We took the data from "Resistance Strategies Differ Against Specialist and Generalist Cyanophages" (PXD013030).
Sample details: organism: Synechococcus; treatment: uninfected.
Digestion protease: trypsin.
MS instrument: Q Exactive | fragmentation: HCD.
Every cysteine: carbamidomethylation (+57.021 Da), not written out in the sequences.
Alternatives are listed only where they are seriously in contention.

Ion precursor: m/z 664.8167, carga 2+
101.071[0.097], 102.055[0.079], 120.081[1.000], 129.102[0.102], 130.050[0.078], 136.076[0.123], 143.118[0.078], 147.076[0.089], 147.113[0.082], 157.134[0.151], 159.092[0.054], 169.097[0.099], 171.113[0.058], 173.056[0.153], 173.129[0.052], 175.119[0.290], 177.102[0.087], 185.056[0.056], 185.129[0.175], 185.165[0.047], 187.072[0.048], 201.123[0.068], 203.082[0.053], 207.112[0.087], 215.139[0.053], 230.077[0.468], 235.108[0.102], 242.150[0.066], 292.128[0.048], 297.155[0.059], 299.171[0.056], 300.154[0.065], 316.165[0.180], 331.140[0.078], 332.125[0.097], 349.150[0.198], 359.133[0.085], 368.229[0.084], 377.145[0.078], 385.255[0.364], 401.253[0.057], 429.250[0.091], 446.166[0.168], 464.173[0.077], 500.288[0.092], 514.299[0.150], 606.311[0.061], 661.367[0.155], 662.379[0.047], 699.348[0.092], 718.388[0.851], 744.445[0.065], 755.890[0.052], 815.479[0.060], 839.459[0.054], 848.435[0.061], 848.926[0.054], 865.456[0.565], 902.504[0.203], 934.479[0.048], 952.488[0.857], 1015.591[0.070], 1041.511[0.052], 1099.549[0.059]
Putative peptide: DGGFSFGFEPIR
Confidence: secure
Chemical formula: C62H85N15O18
Theoretical neutral mass: 1327.6197 Da
Precursor mass error: -0.6 ppm
Cleavages seen: 9 of 11
Annotated peaks: 120.081 = Imm-F; 952.488 = y8; 718.388 = y6; 865.456 = y7; 230.077 = b3; 385.255 = y3; 175.119 = y1; 349.150 = a4; 446.166 = b5-H2O; 661.367 = y5; 173.056 = b2; 514.299 = y4; 235.108 = internal FS; 207.112 = internal FS-CO; 359.133 = b4-H2O; 368.229 = y3-NH3; 102.055 = Imm-E; 377.145 = b4; 464.173 = b5; 848.435 = y7-NH3; 1099.549 = y9; 934.479 = y8-H2O; 292.128 = internal GFS